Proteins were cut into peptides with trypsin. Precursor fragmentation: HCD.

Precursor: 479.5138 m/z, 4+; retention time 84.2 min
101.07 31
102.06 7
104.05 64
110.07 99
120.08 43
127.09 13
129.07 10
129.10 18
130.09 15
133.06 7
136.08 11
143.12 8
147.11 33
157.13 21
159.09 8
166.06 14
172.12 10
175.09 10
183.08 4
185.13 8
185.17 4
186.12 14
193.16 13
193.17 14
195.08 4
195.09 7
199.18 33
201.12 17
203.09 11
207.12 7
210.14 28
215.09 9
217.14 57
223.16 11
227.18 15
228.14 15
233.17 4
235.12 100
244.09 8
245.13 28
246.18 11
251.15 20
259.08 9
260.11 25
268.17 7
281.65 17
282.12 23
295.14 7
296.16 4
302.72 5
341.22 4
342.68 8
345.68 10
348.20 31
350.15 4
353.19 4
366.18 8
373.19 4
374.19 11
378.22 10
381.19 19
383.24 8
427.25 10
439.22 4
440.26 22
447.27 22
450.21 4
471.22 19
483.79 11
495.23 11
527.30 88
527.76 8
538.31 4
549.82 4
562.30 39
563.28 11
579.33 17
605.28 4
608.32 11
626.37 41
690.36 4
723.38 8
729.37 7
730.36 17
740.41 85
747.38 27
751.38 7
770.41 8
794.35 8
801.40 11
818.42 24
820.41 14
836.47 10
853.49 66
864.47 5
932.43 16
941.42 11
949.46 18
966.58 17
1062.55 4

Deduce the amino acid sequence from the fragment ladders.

The precursor, m/z 479.5138 with charge state 4+, has neutral mass 1914.026 Da.

Starting from water plus a proton (19.018), the y series reads from the C-terminus:
y1 147.11: +128.09 = K
y2 246.18: +99.07 = V
y3 383.24: +137.06 = H
y4 440.26: +57.02 = G
y5 527.30: +87.04 = S
y6 626.37: +99.07 = V
y7 740.41: +114.04 = N
y8 853.49: +113.08 = L/I
y9 966.58: +113.09 = L/I
From: last y ion; to: whole peptide (MH+); difference: 948.45 = residues left unassigned

b ladder from the N-terminus, baseline proton = 1.007:
b2 235.12: +234.11 = a mass that would fit A + Y, or F + S, or H + P
b3 348.20: +113.08 = L/I
b4 447.27: +99.07 = V
b5 562.30: +115.03 = D
b6 690.36: +128.06 = Q
b7 747.38: +57.02 = G
b8 818.42: +71.04 = A
b9 949.46: +131.04 = M
b10 1062.55: +113.09 = L/I

So far the sequence reads <gap 234.11>LVDQGAMLLNVSGHVK, with masses in place of the unread parts. L is written for L/I.

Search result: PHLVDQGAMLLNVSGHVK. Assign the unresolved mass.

234.11: PH, 234.112 by calculation
Its calculated mass is 1914.015 Da, and the precursor gives 1914.026.

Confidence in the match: confident, 99%
Annotation: immonium Q (101.07) | immonium M (104.05) | immonium H (110.07) | internal-GA (129.07) | y1-H2O+ (129.10) | y1-NH3+ (130.09) | y1+ (147.11) | internal-AM-CO (175.09) | internal-GH (195.09) | internal-LL-CO (199.18) | internal-AM (203.09) | a2+ (207.12) | internal-ML-CO (217.14) | internal-HL-CO (223.16) | internal-LL (227.18) | internal-LN (228.14) | b2+ (235.12) | internal-DQ (244.09) | internal-ML (245.13) | y2+ (246.18) | internal-HL (251.15) | internal-GAM (260.11) | b5++ (281.65) | internal-SGH (282.12) | internal-LLN (341.22) | b6++ (345.68) | b3+ (348.20) | internal-GAML (373.19) | b7++ (374.19) | internal-VSGH (381.19) | y3+ (383.24) | y8++ (427.25) | y4+ (440.26) | b4+ (447.27) | y9++ (483.79) | y5+ (527.30) | b5+ (562.30) | y6+ (626.37) | b6+ (690.36) | y7-NH3+ (723.38) | b7-H2O+ (729.37) | b7-NH3+ (730.36) | y7+ (740.41) | b7+ (747.38) | b8-NH3+ (801.40) | b8+ (818.42) | y8-NH3+ (836.47) | y8+ (853.49) | b9-NH3+ (932.43) | b9+ (949.46) | y9+ (966.58) | b10+ (1062.55)